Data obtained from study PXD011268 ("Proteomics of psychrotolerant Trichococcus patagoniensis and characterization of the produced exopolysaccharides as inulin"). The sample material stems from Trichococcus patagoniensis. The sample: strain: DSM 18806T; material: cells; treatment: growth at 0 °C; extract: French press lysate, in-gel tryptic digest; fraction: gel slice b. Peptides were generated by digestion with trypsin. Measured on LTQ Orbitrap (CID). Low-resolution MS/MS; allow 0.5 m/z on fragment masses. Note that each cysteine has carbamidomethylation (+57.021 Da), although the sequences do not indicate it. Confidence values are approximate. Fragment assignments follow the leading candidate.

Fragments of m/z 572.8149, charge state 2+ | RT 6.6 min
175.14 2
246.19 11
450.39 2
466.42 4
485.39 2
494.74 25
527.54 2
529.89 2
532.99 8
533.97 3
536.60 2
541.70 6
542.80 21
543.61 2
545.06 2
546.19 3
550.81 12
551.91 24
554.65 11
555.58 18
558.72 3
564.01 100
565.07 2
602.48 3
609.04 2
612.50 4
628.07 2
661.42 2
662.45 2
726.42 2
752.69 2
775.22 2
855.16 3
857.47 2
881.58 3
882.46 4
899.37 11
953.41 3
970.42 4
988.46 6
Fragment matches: 175.14 [y1 +R] | 246.19 [y2 +A] | 532.99 [y5 +GTE] | 775.22 [y7 +IE] | 988.46 [y9 +GR] | 494.74 [y9++] | 612.50 [b5] | 899.37 [b8 +GTE] | 881.58 [b8-H2O] | 882.46 [b8-NH3] | 953.41 [b9-NH3] | 564.01 [precursor-H2O++] | 533.97 [y5 M+1]
ID: RGRIEGTEAR (almost certain, 99%)
Modified residues: none; Monoisotopic mass: 1143.6109 Da; Precursor error: +3.8 ppm; Explained intensity: 56%; Backbone bonds with an ion: 5 of 9; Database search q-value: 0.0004; From protein: Elongation factor G (fusA, A0A2T5IP98); Location: 627-636; Measured neutral mass: 1143.615 Da; Residues the ladder does not order: G2-R3, I4-E5, G6-E8